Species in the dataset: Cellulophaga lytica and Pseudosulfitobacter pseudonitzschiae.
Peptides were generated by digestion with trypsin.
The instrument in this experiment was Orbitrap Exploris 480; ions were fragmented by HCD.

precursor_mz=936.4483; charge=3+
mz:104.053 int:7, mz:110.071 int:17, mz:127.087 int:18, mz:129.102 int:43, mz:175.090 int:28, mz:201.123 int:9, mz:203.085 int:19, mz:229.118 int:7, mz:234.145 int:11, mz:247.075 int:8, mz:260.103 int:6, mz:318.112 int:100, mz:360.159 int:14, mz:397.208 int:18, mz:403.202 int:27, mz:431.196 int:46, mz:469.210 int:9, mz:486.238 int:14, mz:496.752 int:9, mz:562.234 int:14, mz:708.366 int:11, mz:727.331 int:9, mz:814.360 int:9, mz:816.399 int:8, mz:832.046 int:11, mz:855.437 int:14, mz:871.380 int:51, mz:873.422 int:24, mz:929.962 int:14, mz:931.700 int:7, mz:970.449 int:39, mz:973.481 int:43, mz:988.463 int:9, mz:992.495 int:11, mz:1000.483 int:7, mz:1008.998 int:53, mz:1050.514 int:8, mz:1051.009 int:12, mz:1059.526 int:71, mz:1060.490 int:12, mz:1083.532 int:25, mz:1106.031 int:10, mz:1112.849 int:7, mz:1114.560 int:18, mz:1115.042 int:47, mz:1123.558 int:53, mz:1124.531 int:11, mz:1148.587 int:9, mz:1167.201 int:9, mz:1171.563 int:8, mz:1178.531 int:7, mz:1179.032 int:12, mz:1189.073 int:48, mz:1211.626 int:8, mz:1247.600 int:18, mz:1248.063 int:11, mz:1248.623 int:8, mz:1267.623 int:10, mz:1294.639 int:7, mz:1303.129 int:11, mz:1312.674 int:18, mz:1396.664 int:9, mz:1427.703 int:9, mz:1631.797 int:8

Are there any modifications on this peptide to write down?
The answer is no.

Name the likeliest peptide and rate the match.
- AMDLMQTASLNGFDTKIVGSTNDYSK	0.99

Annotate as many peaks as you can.
104.05,imm(M)
129.10,y1-H2O
175.09,a2
201.12,internal SL
203.09,b2
229.12,internal DL
234.15,y2
247.08,internal MD
318.11,b3
360.16,internal MDL
397.21,y3
403.20,a4
431.20,b4
562.23,b5
727.33,y6
814.36,y7
816.40,y15^2
871.38,y8
873.42,y16^2
929.96,y17^2
970.45,y9
973.48,y18^2
1000.48,y19-NH3^2
1009.00,y19^2
1050.51,y20-H2O^2
1051.01,y20-NH3^2
1059.53,y20^2
1083.53,y10
1115.04,y21-NH3^2
1123.56,y21^2
1189.07,y22^2
1211.63,y11
1303.13,y24^2
1312.67,y12
1427.70,y13
1631.80,y15

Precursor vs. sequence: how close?
Referenced to the computed m/z of 936.4457, the error is +2.7 ppm.